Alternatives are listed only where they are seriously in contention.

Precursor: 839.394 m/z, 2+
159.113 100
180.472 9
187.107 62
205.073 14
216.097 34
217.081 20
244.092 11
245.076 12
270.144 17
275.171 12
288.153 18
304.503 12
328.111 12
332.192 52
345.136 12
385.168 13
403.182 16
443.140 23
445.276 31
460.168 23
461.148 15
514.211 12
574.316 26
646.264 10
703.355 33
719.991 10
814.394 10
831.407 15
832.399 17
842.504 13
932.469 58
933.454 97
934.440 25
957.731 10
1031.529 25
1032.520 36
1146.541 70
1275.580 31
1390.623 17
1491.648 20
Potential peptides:
1. ENMEKLTEERDQR | 0.90
Mods: none | Molecular formula: C66H112N22O27S | Intensity explained: 22% | Protein match: Unconventional myosin-XVIIIa (MYO18A, Q92614) | Residues: 1850-1862 | Measured neutral mass: 1676.773 Da | Order taken from the database: E1-N2, M3-L6, R10-R13
Fragment ions: y(4) 574.316 | y(5) 703.355 | y(6) 832.399 | y(7) 933.454 | b(2) 244.092 | y(6)-H2O 814.394 | a(2) 216.097

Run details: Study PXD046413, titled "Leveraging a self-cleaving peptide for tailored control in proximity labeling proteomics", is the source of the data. This sample is of Homo sapiens origin. Conditions of this sample: material: cells; extract: streptavidin pull-down of biotinylated proteins. The digest was prepared with trypsin. The experiment used Q Exactive HF as its mass spectrometer. These are deconvoluted peaks, so an ion of higher charge, the precursor included, can appear at its 1+ m/z.